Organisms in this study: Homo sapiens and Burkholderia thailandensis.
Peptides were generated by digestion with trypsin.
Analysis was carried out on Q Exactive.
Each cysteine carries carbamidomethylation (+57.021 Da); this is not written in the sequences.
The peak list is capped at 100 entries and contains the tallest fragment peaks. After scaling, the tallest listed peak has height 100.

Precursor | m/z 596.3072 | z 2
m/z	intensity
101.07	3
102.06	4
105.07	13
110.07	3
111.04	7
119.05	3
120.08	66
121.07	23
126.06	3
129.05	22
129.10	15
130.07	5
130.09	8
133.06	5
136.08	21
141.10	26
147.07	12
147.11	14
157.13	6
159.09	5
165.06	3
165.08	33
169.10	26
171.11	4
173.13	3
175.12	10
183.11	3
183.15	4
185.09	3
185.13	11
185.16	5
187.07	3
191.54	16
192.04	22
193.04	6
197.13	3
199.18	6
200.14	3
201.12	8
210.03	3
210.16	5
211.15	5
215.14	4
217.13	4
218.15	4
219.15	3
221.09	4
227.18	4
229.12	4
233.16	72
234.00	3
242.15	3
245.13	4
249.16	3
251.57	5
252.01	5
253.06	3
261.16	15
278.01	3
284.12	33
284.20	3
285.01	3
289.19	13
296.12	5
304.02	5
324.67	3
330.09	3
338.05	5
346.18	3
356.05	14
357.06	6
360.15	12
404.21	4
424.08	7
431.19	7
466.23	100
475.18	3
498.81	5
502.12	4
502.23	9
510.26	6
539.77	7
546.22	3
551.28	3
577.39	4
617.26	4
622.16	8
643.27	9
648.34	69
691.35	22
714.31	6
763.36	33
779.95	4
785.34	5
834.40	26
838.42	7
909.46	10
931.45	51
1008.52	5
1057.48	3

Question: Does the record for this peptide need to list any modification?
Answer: No modification to report.

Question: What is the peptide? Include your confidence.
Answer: IFPADPFDAAK
Conf.: 99%

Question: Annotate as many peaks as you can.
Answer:
466.23: y9^2
233.16: a2
648.34: y6
120.08: imm. F
931.45: y9
284.12: int(PAD)
763.36: y7
169.10: int(PA)
141.10: int(PA-CO)
834.40: y8
129.10: y1-H2O
261.16: b2
147.11: y1
289.19: y3
360.15: int(DPF)
502.23: int(PFDAA)
643.27: int(PADPFD)
201.12: y2-NH3
130.09: y1-NH3
431.19: int(FPAD)
539.77: y10^2
245.13: int(FP)
217.13: int(FP-CO)
404.21: y4
218.15: y2
551.28: y5
200.14: y2-H2O
324.67: y6^2
187.07: int(AD)

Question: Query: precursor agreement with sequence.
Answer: The deviation from the calculated m/z of 596.3059 is +2.2 ppm.